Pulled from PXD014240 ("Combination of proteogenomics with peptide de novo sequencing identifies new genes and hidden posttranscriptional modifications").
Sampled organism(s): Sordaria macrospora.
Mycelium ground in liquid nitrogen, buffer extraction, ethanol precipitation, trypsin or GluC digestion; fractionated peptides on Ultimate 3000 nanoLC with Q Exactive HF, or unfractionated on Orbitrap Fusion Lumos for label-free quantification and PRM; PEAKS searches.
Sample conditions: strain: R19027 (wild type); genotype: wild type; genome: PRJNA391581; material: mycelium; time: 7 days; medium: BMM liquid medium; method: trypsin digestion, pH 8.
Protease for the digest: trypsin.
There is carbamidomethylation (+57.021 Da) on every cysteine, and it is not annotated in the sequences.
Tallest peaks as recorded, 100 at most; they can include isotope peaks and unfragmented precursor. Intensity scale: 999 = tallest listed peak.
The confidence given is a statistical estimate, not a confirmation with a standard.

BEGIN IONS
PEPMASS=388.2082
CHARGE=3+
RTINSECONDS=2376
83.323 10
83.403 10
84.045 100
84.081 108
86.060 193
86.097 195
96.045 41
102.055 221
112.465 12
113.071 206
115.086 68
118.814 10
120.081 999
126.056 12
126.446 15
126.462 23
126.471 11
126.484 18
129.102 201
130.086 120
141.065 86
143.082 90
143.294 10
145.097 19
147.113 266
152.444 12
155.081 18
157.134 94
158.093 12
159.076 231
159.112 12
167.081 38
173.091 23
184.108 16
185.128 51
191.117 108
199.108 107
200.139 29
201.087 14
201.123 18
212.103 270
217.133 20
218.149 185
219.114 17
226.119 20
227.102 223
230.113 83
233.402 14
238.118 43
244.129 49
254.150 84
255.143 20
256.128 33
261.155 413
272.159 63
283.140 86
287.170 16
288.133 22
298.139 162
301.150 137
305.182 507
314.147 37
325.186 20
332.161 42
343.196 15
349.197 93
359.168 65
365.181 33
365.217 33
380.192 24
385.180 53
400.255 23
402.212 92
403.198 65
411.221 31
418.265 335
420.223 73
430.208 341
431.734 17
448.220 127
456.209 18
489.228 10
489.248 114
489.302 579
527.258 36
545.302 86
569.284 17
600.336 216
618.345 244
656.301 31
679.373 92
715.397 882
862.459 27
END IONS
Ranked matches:
  GTAAFPEALSAK, very high
Elemental formula: C52H83N13O17 | Error: -0.2 ppm | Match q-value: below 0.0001 | Organism: Sordaria macrospora | Precursor neutral mass: 1161.603 Da | Order not shown by the fragments: G1-T2
Identified fragments: y1+ at 147.113, y2+ at 218.149, y3+ at 305.182, y4+ at 418.265, y5+ at 489.302, y6+ at 618.345, y7+ at 715.397, y8+ at 862.459, y8++ at 431.734, b2+ at 159.076, b3+ at 230.113, b4+ at 301.150, b5+ at 448.220, y1-H2O+ at 129.102, y1-NH3+ at 130.086, y2-H2O+ at 200.139, y2-NH3+ at 201.123, y3-H2O+ at 287.170, y4-H2O+ at 400.255, y6-H2O+ at 600.336, y7-H2O++ at 349.197, b2-H2O+ at 141.065, b3-H2O+ at 212.103, b4-H2O+ at 283.140, b5-H2O+ at 430.208, b6-H2O+ at 527.258, b7-H2O+ at 656.301, a5+ at 420.223, internal AA-CO at 115.086, internal AA at 143.082, internal TA-CO at 145.097, internal TA-H2O at 155.081, internal AL-CO at 157.134, internal TA at 173.091, internal AL at 185.128, internal AF-CO at 191.117, internal PE-CO at 199.108, internal EA at 201.087, internal AF at 219.114, internal TAA-H2O at 226.119, internal PE at 227.102, internal TAA at 244.129, internal ALS-H2O at 254.150, internal ALS at 272.159, internal PEA at 298.139, internal ALSA at 343.196, internal PEAL at 411.221, imm. E-H2O at 84.045, imm. K-NH3 at 84.081, imm. L/I at 86.097, imm. E at 102.055, imm. F at 120.081